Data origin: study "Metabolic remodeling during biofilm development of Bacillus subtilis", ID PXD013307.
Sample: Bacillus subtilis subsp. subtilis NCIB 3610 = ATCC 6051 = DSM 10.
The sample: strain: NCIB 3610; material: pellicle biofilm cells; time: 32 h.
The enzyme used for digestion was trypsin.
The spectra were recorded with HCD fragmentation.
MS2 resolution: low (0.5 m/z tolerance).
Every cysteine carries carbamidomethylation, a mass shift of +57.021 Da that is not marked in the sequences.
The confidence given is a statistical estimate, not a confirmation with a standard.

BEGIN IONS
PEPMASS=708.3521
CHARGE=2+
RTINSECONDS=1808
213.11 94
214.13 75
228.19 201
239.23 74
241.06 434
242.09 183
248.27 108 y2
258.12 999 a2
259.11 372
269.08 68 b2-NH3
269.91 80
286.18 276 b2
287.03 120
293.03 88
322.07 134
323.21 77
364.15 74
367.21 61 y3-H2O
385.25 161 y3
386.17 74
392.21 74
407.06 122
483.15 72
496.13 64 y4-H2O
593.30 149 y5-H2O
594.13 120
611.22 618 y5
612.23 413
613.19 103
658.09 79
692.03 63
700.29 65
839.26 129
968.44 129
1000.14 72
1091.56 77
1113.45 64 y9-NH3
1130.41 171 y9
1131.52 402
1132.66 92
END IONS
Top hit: WVYENIPEHTK (high)
Error: +1.1 ppm | Intensity explained: 40% | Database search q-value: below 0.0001 | Protein: Putative L,D-transpeptidase YciB (yciB, C0SP99) | Protein's organism: Bacillus subtilis | Precursor neutral mass: 1414.690 Da